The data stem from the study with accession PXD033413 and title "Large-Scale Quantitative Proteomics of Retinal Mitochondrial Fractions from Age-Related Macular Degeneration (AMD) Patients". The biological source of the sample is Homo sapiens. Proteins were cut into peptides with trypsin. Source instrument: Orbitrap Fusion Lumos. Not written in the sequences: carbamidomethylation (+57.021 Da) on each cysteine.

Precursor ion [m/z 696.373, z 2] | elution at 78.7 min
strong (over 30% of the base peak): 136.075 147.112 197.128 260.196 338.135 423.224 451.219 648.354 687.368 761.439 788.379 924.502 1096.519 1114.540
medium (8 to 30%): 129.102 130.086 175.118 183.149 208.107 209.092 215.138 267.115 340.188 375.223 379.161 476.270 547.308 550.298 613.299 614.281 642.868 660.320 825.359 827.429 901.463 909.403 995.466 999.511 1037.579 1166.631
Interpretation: QPEIYLTATDLK
How sure: 99%
Monoisotopic mass: 1390.7344 Da | Explained intensity: 74% | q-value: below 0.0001 | From protein: Interphotoreceptor matrix proteoglycan 1 (IMPG1, Q17R60) | Position in protein: 345-356 | Precursor neutral mass: 1390.731 Da | Residues whose order the peaks leave open: Q1-P2
Matched peaks: 687.368 = p-H2O 2+ | 924.502 = y8 | 338.135 = b3-NH3 | 1114.540 = b10-H2O | 761.439 = y7 | 260.196 = y2 | 648.354 = y6 | 451.219 = b4-NH3 | 136.075 = Imm-Y | 147.112 = y1 | 197.128 = internal-LT-H2O | 547.308 = y5 | 208.107 = b2-H2O | 129.102 = y1-H2O | 215.138 = internal-LT | 209.092 = b2-NH3 | 999.511 = b9-H2O | 1166.631 = y10 | 1037.579 = y9 | 375.223 = y3 | 130.086 = y1-NH3 | 827.429 = b7-H2O | 476.270 = y4 | 614.281 = b5-NH3 | 613.299 = b5-H2O | 340.188 = internal-PEI